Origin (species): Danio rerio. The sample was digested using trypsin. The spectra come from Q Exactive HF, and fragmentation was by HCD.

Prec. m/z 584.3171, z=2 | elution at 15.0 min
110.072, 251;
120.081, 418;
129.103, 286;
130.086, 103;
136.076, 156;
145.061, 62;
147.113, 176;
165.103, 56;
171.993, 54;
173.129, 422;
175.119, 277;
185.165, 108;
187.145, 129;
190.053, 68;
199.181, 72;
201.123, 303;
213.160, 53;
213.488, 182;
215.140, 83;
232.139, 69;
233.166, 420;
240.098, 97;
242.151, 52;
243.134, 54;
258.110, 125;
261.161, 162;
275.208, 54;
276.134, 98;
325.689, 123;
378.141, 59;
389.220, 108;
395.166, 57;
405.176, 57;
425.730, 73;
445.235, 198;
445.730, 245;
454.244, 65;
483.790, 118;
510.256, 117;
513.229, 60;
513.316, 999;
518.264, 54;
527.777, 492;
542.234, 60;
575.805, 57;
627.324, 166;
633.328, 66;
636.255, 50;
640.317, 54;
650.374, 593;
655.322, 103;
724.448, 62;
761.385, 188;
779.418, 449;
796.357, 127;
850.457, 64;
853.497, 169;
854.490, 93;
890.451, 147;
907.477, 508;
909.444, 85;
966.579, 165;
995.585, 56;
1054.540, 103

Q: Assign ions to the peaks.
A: 175.119 -> y1, 513.316 -> y4, 650.374 -> y5, 325.689 -> y5^2, 779.418 -> y6, 907.477 -> y7, 454.244 -> y7^2, 1054.540 -> y8, 527.777 -> y8^2, 261.161 -> b2, 389.220 -> b3, 518.264 -> b4, 655.322 -> b5, 890.451 -> y7-NH3, 445.235 -> y7-H2O^2, 445.730 -> y7-NH3^2, 233.166 -> a2, 627.324 -> a5, 575.805 -> prec-NH3^2, 240.098 -> internal-QE-H2O, 242.151 -> internal-LQ, 258.110 -> internal-QE, 276.134 -> internal-FQ, 395.166 -> internal-QEH, 405.176 -> internal-FQE, 542.234 -> internal-FQEH, 110.072 -> immonium H, 120.081 -> immonium F

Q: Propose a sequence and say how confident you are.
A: IFQEHPLQR (confident)

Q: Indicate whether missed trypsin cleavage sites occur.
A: Count: 0.

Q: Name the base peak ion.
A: m/z 513.316, ion y4, the last 4 residues (PLQR), charge 1+.

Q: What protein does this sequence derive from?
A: Anion exchange protein 2b isoform X1 (slc4a2b, A0AC58IQU2), residues 863 to 871.

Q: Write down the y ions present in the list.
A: y1, y4, y5, y6, y7 and y8.